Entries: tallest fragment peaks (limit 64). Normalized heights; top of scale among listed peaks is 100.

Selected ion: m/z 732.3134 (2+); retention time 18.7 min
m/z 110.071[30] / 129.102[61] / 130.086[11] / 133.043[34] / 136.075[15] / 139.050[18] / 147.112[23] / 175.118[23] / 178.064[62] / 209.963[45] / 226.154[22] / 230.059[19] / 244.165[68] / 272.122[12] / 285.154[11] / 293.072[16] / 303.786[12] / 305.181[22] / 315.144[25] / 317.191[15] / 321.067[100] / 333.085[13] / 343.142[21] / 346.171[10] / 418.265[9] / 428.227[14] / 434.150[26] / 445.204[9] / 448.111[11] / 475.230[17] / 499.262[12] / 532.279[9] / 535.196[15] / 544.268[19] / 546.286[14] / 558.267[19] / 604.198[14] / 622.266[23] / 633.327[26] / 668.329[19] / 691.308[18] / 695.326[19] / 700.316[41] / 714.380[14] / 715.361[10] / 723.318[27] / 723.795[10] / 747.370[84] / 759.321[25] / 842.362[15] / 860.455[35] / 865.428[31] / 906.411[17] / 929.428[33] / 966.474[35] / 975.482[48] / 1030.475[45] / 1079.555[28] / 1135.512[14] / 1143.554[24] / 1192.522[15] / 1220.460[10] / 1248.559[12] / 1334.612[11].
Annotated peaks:
147.112  y1 +K
244.165  y2 +P
475.230  y4 +C(+57.02)A
622.266  y5 +M(+15.99)
759.321  y6 +H
929.428  y8 +GL
1030.475  y9 +T
1143.554  y10 +L
321.067  b2 +C(+57.02)C(+57.02)
434.150  b3 +L
535.196  b4 +T
842.362  b7 +GLH
1220.460  b10 +M(+15.99)C(+57.02)A
129.102  y1-H2O
130.086  y1-NH3
226.154  y2-H2O
558.267  y5-CH4SO
695.326  y6-CH4SO
865.428  y8-CH4SO
966.474  y9-CH4SO
1079.555  y10-CH4SO
133.043  a1
293.072  a2
700.316  precursor-CH4SO++
723.795  precursor-NH3++
110.071  imm(H)
Candidates:
  C(+57.02)C(+57.02)LTGLHM(+15.99)C(+57.02)APK (confidence 99%)
Elemental formula: C58H98N18O18S4; Precursor error: -4.6 ppm; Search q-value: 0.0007; Protein match: Uncharacterized protein LOC116296194 (LOC116296194, A0A6P8HUF2); Neutral mass: 1462.612 Da

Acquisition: organism=Actinia fragacea. Protein digestion was performed with trypsin. The spectra come from Q Exactive HF, and fragmentation was by HCD.